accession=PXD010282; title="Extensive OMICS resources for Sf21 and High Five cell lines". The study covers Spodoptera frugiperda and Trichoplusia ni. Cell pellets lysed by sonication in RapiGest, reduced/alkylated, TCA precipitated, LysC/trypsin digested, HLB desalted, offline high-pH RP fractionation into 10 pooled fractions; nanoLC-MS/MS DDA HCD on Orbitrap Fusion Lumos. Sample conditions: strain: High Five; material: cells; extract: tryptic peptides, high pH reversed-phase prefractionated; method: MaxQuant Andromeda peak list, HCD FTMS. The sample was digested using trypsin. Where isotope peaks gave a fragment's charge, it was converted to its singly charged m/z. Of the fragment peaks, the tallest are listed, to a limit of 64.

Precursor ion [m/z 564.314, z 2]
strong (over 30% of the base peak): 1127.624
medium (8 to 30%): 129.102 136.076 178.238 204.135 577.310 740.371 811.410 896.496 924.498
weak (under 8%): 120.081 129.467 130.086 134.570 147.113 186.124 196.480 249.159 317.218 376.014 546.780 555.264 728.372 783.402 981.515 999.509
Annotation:
1127.624: precursor
811.410: b7
204.135: y2
924.498: b8
896.496: y8-H2O
740.371: b6
136.076: imm Y
577.310: b5
129.102: y1-H2O
147.113: y1
981.515: b9
317.218: y3
130.086: y1-NH3
186.124: y2-H2O
ID: RGTVYYALGK
Estimated confidence: 99%
PTMs: none
Elemental formula: C52H82N14O14
Theoretical neutral mass: 1126.6135 Da
Explained intensity: 87%